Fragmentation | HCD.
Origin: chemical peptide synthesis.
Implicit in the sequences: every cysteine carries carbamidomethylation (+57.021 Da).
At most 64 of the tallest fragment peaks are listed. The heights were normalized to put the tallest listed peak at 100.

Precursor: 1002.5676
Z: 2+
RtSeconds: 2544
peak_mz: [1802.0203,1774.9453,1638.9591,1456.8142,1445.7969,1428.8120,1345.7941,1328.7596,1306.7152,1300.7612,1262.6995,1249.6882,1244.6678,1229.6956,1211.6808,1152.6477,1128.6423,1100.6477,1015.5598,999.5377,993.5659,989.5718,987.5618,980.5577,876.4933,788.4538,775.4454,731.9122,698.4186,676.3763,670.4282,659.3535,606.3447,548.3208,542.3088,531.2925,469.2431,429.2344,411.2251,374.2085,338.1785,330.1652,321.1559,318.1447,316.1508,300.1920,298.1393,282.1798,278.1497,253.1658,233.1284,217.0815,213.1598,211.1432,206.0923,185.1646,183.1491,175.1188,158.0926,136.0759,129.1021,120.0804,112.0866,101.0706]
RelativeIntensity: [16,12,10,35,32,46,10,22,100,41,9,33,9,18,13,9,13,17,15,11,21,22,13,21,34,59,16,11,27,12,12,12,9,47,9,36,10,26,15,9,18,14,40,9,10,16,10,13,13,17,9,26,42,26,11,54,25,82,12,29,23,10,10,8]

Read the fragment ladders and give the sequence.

The precursor is at m/z 1002.5676, its charge is 2+, and its neutral mass is 2003.121 Da.

Take water plus a proton (19.018) as the start and read the y series from the C-terminus:
y1 175.1188: +156.1010 = R
y2 338.1785: +163.0597 = Y
y4 548.3208: +210.1423 = a gap that could be L/I + P
y5 676.3763: +128.0555 = Q
y6 775.4454: +99.0691 = V
y7 876.4933: +101.0479 = T
y8 989.5718: +113.0785 = L/I
y9 1152.6477: +163.0759 = Y
y10 1249.6882: +97.0405 = P
y11 1306.7152: +57.0270 = G
The gap from the last y ion to the whole peptide (MH+) is 697.41, which corresponds to an unread stretch

We read the b series from the N-terminus, starting from a proton (1.007):
b2 213.1598: +212.1525 = a gap that could be L/I + V
b3 300.1920: +87.0322 = S
b4 429.2344: +129.0424 = E
b6 698.4186: +269.1842 = a gap that could be L/I + R
b(n) 1015.5598: +317.1412 = an unread stretch
b(n) 1128.6423: +113.0825 = L/I
b(n) 1229.6956: +101.0533 = T
b(n) 1328.7596: +99.0640 = V
b(n) 1456.8142: +128.0546 = Q

Together the steps give [gap 212.1525]SE[gap 269.1842]GPYLTVQ[gap 210.1423]YR, with each open stretch written as its mass. I and L are not distinguished.

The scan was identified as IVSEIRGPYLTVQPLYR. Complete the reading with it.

- IV: calculated 212.152, observed 212.1525
- IR: calculated 269.185, observed 269.1842
- PL: calculated 210.137, observed 210.1423
The whole peptide comes to 2003.120 Da, against 2003.121 measured.

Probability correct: 99%
Peak identities: imm. Q 101.0706, imm. R-NH3 112.0866, imm. Y 136.0759, y1-NH3 158.0926, y1 175.1188, internal PL-CO 183.1491, a2 185.1646, internal PL 211.1432, b2 213.1598, internal SE 217.0815, b3-H2O 282.1798, internal VSE-H2O 298.1393, b3 300.1920, internal VSE 316.1508, internal GPY 318.1447, y2-NH3 321.1559, internal SEI 330.1652, y2 338.1785, internal PYL 374.2085, b4-H2O 411.2251, b4 429.2344, y4-NH3 531.2925, y4 548.3208, b11-H2O^2+ 606.3447, y5-NH3 659.3535, a6 670.4282, y5 676.3763, b6 698.4186, y12^2+ 731.9122, y6 775.4454, y13^2+ 788.4538, y7 876.4933, a9 987.5618, y8 989.5718, parent-H2O^2+ 993.5659, b9 1015.5598, a10 1100.6477, b10 1128.6423, y9 1152.6477, b11-H2O 1211.6808, b11 1229.6956, y10 1249.6882, a12 1300.7612, y11 1306.7152, b12 1328.7596, a13 1428.8120, y12-NH3 1445.7969, b13 1456.8142, y15-NH3 1774.9453